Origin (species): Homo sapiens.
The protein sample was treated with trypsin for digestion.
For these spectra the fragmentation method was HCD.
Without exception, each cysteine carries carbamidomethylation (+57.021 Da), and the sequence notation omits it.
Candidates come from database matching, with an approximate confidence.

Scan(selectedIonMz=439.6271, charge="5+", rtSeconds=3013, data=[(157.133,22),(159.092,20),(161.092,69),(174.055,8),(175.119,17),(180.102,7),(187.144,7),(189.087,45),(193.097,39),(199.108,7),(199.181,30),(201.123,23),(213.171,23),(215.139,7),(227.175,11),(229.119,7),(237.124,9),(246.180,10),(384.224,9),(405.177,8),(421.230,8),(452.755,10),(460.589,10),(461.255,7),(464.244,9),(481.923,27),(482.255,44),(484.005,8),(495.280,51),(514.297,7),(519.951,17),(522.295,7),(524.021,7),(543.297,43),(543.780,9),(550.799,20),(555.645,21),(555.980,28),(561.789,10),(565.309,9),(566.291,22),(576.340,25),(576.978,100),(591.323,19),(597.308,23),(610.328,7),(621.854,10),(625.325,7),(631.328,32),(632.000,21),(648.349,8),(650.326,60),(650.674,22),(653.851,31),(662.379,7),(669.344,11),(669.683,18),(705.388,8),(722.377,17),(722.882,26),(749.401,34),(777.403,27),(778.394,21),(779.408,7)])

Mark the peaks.
y2 at 246.180, y7 2+ at 384.224, y8 2+ at 452.755, y10 2+ at 561.789, y11 2+ at 597.308, y12 2+ at 653.851, y13 2+ at 722.377, y13 3+ at 481.923, y15 3+ at 543.297, y16 3+ at 576.978, y17 3+ at 631.328, y19 3+ at 669.344, b2 at 189.087, y11-CH4SO 2+ at 565.309, y12-CH4SO 2+ at 621.854, a2 at 161.092, y13 3+ M+1 at 482.255, y19 3+ M+1 at 669.683, y13 2+ M+1 at 722.882

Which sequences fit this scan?
TSGGYTALHLAAM(+15.99)HGHVEVVK [0.99]

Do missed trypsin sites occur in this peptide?
None.

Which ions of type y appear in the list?
y2, y7, y8, y10, y11, y12, y13, y15, y16, y17 and y19.

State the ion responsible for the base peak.
m/z 576.978 corresponds to y16 3+, i.e. the last 16 residues (TALHLAAMHGHVEVVK), charge 3+.